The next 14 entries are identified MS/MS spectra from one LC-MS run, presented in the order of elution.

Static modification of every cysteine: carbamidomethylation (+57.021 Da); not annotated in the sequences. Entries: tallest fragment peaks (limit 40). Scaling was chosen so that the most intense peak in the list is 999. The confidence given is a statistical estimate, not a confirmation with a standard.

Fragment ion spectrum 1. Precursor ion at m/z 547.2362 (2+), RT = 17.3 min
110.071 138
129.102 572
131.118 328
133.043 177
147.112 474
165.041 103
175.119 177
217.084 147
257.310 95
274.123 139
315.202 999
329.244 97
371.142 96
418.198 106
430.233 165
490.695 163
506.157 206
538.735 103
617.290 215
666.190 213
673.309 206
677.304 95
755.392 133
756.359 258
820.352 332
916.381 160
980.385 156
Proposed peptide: ICM[+15.9949]NEDPAK, probability 0.99
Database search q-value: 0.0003
Species: Homo sapiens
Stretches of unproven order: N4-E5, P7-A8
Ions assigned: 129.10 [y1-H2O+] | 133.04 [imm C(cam)] | 147.11 [y1+] | 274.12 [b2+] | 315.20 [y3+] | 430.23 [y4+] | 490.70 [y8++] | 506.16 [int. M[+15.9949]NED] | 673.31 [y6+] | 820.35 [y7+] | 916.38 [y8-CH4SO+] | 980.39 [y8+]

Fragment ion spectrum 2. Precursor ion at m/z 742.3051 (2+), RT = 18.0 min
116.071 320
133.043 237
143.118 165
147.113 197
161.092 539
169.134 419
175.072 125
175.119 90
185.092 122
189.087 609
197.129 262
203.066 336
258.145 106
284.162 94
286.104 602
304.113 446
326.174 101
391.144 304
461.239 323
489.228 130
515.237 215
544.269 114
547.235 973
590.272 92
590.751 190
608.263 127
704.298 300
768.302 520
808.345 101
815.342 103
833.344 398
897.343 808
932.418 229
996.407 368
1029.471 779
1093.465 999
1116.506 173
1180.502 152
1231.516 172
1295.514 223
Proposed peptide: STDSPVECM[+15.9949]GQEK, probability 0.99
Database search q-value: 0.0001
Species: Homo sapiens
Stretches of unproven order: S1-T2, G10-E12
Ions assigned: 133.04 [imm C(cam)] | 147.11 [y1+] | 161.09 [a2+] | 169.13 [int. PV-CO] | 175.07 [int. DS-CO] | 185.09 [int. SP] | 189.09 [b2+] | 197.13 [int. PV] | 203.07 [int. DS] | 258.15 [y2-H2O+] | 284.16 [int. SPV] | 286.10 [b3-H2O+] | 304.11 [b3+] | 391.14 [b4+] | 461.24 [y4+] | 515.24 [y9-CH4SO++] | 544.27 [y5-CH4SO+] | 547.24 [y9++] | 590.75 [y10++] | 608.26 [y5+] | 704.30 [y6-CH4SO+] | 768.30 [y6+] | 833.34 [y7-CH4SO+] | 897.34 [y7+] | 932.42 [y8-CH4SO+] | 996.41 [y8+] | 1029.47 [y9-CH4SO+] | 1093.47 [y9+] | 1180.50 [y10+] | 1231.52 [y11-CH4SO+] | 1295.51 [y11+]

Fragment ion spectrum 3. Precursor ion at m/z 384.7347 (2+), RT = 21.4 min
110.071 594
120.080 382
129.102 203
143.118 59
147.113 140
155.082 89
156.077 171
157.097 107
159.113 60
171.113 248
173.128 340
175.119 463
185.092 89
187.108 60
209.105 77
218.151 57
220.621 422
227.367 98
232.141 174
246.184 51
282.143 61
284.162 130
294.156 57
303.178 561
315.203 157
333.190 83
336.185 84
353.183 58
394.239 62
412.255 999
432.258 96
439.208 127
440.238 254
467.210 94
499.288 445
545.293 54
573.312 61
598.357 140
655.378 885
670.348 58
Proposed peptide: IGVSPPAK, probability 0.99
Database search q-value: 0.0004
Species: Homo sapiens
Stretches of unproven order: none
Ions assigned: 129.10 [y1-H2O+] | 143.12 [a2+] | 147.11 [y1+] | 171.11 [b2+] | 218.15 [y2+] | 282.14 [int. SPP] | 284.16 [int. VSP] | 315.20 [y3+] | 353.18 [int. SPPA] | 412.26 [y4+] | 499.29 [y5+] | 598.36 [y6+] | 655.38 [y7+]

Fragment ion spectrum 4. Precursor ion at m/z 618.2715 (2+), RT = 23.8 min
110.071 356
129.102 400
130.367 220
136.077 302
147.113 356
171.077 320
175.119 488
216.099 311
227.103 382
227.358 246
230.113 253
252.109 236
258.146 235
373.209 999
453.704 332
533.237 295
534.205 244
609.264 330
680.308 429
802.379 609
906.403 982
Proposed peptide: QSNPEFCPEK, probability 0.99
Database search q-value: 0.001
Species: Homo sapiens
Stretches of unproven order: Q1-S2, P4-E5, P8-E9
Ions assigned: 129.10 [y1-H2O+] | 147.11 [y1+] | 216.10 [b2+] | 227.10 [int. PE] | 258.15 [y2-H2O+] | 373.21 [y3+] | 453.70 [y7++] | 533.24 [y4+] | 534.21 [int. PEFC] | 609.26 [prec-H2O++] | 680.31 [y5+] | 906.40 [y7+]

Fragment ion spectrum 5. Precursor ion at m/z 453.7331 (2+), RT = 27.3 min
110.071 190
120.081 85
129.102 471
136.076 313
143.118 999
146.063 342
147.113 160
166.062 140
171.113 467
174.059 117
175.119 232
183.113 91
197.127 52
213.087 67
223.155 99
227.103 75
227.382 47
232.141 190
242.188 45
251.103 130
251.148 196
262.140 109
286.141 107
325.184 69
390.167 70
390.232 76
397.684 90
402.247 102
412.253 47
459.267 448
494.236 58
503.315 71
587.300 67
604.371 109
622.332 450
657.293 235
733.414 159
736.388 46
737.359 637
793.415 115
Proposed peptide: [+42.0106]-METLKDK, probability 0.99
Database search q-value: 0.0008
Species: Homo sapiens
Stretches of unproven order: none
Ions assigned: 129.10 [y1-H2O+] | 146.06 [a1+] | 147.11 [y1+] | 174.06 [b1+] | 262.14 [y2+] | 390.23 [y3+] | 503.32 [y4+] | 604.37 [y5+] | 733.41 [y6+]

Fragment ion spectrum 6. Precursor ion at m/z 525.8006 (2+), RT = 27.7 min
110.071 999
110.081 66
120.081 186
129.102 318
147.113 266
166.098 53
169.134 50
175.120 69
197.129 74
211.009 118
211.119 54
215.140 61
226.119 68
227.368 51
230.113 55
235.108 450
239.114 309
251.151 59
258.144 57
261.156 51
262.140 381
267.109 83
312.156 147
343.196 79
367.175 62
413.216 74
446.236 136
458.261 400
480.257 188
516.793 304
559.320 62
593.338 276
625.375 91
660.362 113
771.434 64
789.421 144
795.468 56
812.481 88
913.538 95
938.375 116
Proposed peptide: HTQLLPVDK, probability 0.99
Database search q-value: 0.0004
Species: Homo sapiens
Stretches of unproven order: P6-V7
Ions assigned: 110.07 [imm H] | 129.10 [y1-H2O+] | 147.11 [y1+] | 169.13 [int. PV-CO] | 197.13 [int. PV] | 211.12 [a2+] | 230.11 [int. TQ] | 239.11 [b2+] | 262.14 [y2+] | 312.16 [int. PVD] | 343.20 [y3-H2O+] | 367.18 [b3+] | 458.26 [y4+] | 480.26 [b4+] | 516.79 [prec-H2O++] | 593.34 [b5+] | 795.47 [y7-NH3+] | 812.48 [y7+] | 913.54 [y8+]

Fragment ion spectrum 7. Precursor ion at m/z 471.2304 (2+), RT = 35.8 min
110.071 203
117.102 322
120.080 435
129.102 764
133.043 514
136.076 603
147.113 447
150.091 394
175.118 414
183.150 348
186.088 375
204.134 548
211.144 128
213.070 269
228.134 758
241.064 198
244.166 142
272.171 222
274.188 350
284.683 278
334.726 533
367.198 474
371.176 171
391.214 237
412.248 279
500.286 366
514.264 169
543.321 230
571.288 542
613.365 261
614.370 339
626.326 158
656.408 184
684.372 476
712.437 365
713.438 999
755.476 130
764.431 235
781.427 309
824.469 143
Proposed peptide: CPLGFYGK, probability 0.99
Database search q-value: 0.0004
Species: Homo sapiens
Stretches of unproven order: none
Ions assigned: 120.08 [imm F] | 129.10 [y1-H2O+] | 133.04 [a1+] | 136.08 [imm Y] | 147.11 [y1+] | 204.13 [y2+] | 367.20 [y3+] | 371.18 [b3+] | 391.21 [y7++] | 514.26 [y4+] | 571.29 [y5+] | 684.37 [y6+] | 781.43 [y7+]

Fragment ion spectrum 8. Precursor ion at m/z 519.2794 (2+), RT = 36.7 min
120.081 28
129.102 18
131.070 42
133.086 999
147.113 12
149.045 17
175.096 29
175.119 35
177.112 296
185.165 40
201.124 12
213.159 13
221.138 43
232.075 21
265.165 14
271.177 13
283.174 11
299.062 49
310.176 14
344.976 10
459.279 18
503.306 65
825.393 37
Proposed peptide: LVDLTGEYK, probability 0.90
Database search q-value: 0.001
Species: Homo sapiens
Stretches of unproven order: L1-V2, D3-E7
Ions assigned: 129.10 [y1-H2O+] | 147.11 [y1+] | 185.17 [a2+] | 213.16 [b2+] | 310.18 [y2+] | 825.39 [y7+]

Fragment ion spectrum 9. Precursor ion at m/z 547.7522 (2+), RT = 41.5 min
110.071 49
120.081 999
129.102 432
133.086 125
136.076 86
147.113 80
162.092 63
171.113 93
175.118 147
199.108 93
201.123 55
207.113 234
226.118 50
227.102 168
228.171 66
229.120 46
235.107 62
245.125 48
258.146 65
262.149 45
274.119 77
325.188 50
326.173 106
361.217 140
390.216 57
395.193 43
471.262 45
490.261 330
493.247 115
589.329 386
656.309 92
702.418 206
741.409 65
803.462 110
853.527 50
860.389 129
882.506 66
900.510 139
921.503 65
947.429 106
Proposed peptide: FSGFYSMQK, probability 0.99
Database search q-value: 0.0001
Species: Homo sapiens
Stretches of unproven order: G3-F4, S6-Q8
Ions assigned: 120.08 [imm F] | 129.10 [y1-H2O+] | 136.08 [imm Y] | 147.11 [y1+] | 207.11 [a2+] | 235.11 [b2+] | 258.15 [y2-NH3+] | 274.12 [b3-H2O+] | 493.25 [y4+] | 656.31 [y5+] | 860.39 [y7+] | 947.43 [y8+]

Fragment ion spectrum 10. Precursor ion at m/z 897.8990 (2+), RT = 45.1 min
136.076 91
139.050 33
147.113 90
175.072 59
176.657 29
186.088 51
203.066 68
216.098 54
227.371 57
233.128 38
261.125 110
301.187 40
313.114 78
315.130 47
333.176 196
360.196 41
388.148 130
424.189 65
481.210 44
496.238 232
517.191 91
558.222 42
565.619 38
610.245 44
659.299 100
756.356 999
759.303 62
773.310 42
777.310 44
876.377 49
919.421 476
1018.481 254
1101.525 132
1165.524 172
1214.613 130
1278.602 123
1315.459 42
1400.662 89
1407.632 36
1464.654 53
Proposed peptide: DSQGELM[+15.9949]VYPYYGEK, probability 0.99
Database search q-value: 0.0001
Species: Homo sapiens
Stretches of unproven order: D1-S2, G13-E14
Ions assigned: 136.08 [imm Y] | 147.11 [y1+] | 175.07 [a2+] | 186.09 [int. QG] | 203.07 [b2+] | 216.10 [int. SQ] | 261.13 [int. LM[+15.9949]] | 313.11 [b3-H2O+] | 315.13 [int. QGE] | 333.18 [y3+] | 360.20 [int. LM[+15.9949]V] | 388.15 [b4+] | 424.19 [int. YPY] | 481.21 [int. PYYG] | 496.24 [y4+] | 517.19 [b5+] | 659.30 [y5+] | 756.36 [y6+] | 759.30 [b7-H2O+] | 777.31 [b7+] | 876.38 [b8+] | 919.42 [y7+] | 1018.48 [y8+] | 1101.53 [y9-CH4SO+] | 1165.52 [y9+] | 1214.61 [y10-CH4SO+] | 1278.60 [y10+] | 1407.63 [y11+] | 1464.65 [y12+]

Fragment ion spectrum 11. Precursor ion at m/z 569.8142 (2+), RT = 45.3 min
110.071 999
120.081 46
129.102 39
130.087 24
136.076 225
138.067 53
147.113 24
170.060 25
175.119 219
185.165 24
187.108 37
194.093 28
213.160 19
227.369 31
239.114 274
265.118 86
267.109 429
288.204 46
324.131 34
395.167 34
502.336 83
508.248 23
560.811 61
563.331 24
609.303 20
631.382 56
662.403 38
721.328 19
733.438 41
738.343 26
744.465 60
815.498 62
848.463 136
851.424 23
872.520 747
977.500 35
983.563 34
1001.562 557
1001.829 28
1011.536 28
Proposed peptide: HEGALETLLR, probability 0.99
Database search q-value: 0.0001
Species: Homo sapiens
Stretches of unproven order: none
Ions assigned: 110.07 [imm H] | 175.12 [y1+] | 239.11 [a2+] | 267.11 [b2+] | 288.20 [y2+] | 324.13 [b3+] | 395.17 [b4+] | 502.34 [y4+] | 508.25 [b5+] | 560.81 [prec-H2O++] | 631.38 [y5+] | 738.34 [b7+] | 744.47 [y6+] | 815.50 [y7+] | 851.42 [b8+] | 872.52 [y8+] | 983.56 [y9-H2O+] | 1001.56 [y9+]
Likely interfering peptide: YEDAVQFIR/2 at m/z 570.79, with 563.33 [y4+] | 662.40 [y5+] | 733.44 [y6+] | 848.46 [y7+] | 977.50 [y8+]

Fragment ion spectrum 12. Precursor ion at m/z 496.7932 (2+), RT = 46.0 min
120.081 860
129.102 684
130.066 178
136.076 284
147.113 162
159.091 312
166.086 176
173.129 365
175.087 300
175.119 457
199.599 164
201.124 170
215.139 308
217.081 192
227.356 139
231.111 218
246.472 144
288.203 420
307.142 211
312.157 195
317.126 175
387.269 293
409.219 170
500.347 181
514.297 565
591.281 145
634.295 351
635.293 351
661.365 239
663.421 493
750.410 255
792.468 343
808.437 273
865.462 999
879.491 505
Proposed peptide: LSEYIVLR, probability 0.99
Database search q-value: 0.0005
Species: Homo sapiens
Stretches of unproven order: none
Ions assigned: 136.08 [imm Y] | 173.13 [a2+] | 175.12 [y1+] | 201.12 [b2+] | 288.20 [y2+] | 312.16 [b3-H2O+] | 387.27 [y3+] | 500.35 [y4+] | 663.42 [y5+] | 792.47 [y6+] | 879.49 [y7+]

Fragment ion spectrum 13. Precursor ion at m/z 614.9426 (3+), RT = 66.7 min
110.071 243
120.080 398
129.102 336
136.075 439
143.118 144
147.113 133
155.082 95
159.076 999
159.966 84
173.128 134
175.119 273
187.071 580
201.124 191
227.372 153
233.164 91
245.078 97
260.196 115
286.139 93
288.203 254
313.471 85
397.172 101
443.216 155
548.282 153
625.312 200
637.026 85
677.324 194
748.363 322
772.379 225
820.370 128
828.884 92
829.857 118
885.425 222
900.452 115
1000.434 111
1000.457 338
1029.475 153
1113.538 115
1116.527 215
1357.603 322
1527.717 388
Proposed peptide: DAEGLDEIDHAEMELR, probability 0.99
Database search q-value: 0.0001
Species: Homo sapiens
Stretches of unproven order: D1-A2, G4-L5, D6-E7, M13-E14
Ions assigned: 110.07 [imm H] | 159.08 [a2+] | 175.12 [y1+] | 187.07 [b2+] | 245.08 [int. DE] | 286.14 [int. GLD] | 288.20 [y2+] | 443.22 [y7++] | 548.28 [y4+] | 677.32 [y5+] | 748.36 [y6+] | 820.37 [y14-NH3++] | 828.88 [y14++] | 885.43 [y7+] | 1000.46 [y8+] | 1113.54 [y9+] | 1357.60 [y11+] | 1527.72 [y13+]

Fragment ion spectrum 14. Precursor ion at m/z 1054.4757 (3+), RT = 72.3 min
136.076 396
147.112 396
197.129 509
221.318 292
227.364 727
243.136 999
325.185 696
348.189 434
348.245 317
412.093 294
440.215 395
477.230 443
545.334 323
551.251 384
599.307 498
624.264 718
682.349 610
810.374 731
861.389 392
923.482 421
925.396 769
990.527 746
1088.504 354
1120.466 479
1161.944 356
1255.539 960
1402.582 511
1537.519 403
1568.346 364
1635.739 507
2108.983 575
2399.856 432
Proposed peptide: ELLENPVQPINDM[+15.9949]SYFGCLDSVM[+15.9949]ENSK, probability 0.90
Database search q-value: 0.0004
Species: Homo sapiens
Stretches of unproven order: E1-L2, L3-N5, P6-Q8, P9-Y15, G17-L19, S21-V22, N25-S26
Ions assigned: 136.08 [imm Y] | 147.11 [y1+] | 197.13 [int. PV] | 243.14 [b2+] | 325.19 [int. PVQ] | 348.19 [y3+] | 440.22 [int. ENPV] | 477.23 [y4+] | 599.31 [b5+] | 624.26 [y5+] | 810.37 [y7+] | 923.48 [b8+] | 925.40 [y8+] | 1255.54 [y11+] | 1402.58 [y12+]

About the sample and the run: The sample under study is from Homo sapiens. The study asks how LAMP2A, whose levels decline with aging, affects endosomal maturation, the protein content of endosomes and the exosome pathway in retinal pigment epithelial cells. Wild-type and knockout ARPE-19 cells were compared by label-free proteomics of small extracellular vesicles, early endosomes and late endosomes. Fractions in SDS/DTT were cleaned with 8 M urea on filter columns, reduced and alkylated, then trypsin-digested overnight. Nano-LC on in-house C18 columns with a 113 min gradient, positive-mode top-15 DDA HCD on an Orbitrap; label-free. Sample conditions: strain: ARPE-19; material: small extracellular vesicles. Proteins were digested with trypsin. MS instrument: Q Exactive HF.